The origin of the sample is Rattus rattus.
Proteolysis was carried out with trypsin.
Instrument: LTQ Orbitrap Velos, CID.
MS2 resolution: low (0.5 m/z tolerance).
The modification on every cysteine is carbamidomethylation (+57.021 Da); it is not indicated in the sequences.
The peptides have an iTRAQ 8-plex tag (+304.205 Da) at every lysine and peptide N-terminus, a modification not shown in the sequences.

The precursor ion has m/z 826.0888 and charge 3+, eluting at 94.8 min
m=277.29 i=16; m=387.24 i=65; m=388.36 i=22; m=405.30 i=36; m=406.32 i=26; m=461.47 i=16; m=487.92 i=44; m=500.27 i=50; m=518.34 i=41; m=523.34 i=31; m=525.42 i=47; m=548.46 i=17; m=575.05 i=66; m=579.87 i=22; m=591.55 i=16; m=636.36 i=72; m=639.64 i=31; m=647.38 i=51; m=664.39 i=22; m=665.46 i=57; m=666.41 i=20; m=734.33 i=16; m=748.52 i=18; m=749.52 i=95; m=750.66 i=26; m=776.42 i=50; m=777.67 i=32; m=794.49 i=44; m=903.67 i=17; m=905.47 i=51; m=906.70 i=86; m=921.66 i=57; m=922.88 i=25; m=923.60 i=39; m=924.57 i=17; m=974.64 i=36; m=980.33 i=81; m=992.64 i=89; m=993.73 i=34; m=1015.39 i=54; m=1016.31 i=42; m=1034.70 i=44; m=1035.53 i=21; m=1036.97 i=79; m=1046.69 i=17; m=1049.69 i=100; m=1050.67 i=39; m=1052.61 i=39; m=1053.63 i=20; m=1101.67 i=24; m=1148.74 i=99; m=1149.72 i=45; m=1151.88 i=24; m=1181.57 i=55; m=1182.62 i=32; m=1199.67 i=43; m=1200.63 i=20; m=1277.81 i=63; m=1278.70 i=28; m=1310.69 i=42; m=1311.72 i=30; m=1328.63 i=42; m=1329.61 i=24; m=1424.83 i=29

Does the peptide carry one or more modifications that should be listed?
No.

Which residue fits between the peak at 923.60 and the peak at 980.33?
The spacing comes out at 56.73. That corresponds to glycine (G), residue mass 57.02.

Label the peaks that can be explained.
980.33  y5
1036.97  y15^2+
1181.57  b8
905.47  y4-H2O or b6-H2O
647.38  b4
794.49  b5
923.60  y4
1052.61  b7
777.67  y10^2+ or b12^2+
1182.62  b8 isotope
1424.83  y9
1151.88  b15^2+
1053.63  b7 isotope
548.46  y6^2+
924.57  y4 isotope
591.55  b8^2+
461.47  b2

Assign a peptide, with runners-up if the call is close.
VGEGFEEETVDGRKCR
Confidence: fairly confident

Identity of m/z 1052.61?
The ion b7 accounts for m/z 1052.61: the first 7 residues (VGEGFEE), charge 1+.